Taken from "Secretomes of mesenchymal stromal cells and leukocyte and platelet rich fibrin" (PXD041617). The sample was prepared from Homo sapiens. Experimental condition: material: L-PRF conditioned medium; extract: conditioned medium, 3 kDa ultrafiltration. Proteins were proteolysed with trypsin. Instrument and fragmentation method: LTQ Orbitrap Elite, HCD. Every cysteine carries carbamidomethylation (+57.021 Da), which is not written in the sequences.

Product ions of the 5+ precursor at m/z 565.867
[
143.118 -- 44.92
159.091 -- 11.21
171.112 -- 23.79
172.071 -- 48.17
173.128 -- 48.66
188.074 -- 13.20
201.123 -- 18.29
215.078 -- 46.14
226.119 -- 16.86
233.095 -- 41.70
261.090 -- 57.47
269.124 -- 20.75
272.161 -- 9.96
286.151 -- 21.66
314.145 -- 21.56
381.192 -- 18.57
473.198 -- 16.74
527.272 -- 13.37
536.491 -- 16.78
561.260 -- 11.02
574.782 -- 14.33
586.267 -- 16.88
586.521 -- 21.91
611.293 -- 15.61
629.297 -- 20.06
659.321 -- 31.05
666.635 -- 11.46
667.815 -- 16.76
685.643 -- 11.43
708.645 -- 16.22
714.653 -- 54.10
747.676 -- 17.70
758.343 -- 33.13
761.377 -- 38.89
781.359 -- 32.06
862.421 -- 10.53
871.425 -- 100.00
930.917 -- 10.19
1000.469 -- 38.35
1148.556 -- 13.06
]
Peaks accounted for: 527.272 (y4), 761.377 (y6), 381.192 (y6++), 862.421 (y7), 1148.556 (y10), 574.782 (y10++), 667.815 (y11++), 930.917 (y15++), 666.635 (y16+++), 685.643 (y17+++), 714.653 (y18+++), 747.676 (y19+++), 781.359 (y20+++), 215.078 (b2), 314.145 (b3), 286.151 (a3), 272.161 (internal-AVT), 159.091 (imm. W)
Ranked matches:
  (carb)-GNVAVTVSGHTCQHWSAQTPHTHNR, probability 65%
Measured neutral mass: 2824.299 Da